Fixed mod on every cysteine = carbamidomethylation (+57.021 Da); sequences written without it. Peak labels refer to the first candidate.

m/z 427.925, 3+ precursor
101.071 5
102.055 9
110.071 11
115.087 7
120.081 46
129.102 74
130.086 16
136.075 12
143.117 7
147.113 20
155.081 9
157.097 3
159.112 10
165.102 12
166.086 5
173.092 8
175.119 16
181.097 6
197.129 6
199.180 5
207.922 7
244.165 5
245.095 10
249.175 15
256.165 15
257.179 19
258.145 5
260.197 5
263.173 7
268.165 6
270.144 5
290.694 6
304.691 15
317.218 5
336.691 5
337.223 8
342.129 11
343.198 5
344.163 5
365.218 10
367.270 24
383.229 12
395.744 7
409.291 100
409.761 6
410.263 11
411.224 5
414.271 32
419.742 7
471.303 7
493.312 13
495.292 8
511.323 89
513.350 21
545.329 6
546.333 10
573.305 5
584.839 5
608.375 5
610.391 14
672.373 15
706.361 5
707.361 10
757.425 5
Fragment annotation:
147.113	y1 +K
260.197	y2 +I
317.218	y3 +G
159.112	y3++
414.271	y4 +P
511.323	y5 +P
256.165	y5++
610.391	y6 +V
757.425	y7 +M[+15.9949]
584.839	y11++
263.173	b5++
672.373	b6 +M[+15.9949]
336.691	b6++
129.102	y1-H2O
130.086	y1-NH3
608.375	b6-CH4SO
268.165	int. PGI
344.163	int. VPM[+15.9949]
365.218	int. PPGI
Best candidate: LKSVPM[+15.9949]VPPGIK (confidence 99%)
Modifications: oxidation on M6
Theoretical neutral mass: 1280.7526 Da
Explained intensity: 39%
Backbone bonds with an ion: 8 of 11
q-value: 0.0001
From protein: Lumican (LUM, P51884)
Location: 58-69
Neutral mass: 1280.753 Da

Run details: Species sampled: Homo sapiens. Sample details: material: right atrium biopsy; clinical group: mitral valve regurgitation; fraction: 10. Enzymatic digestion was performed using trypsin. Fragmentation: HCD; instrument: Q Exactive.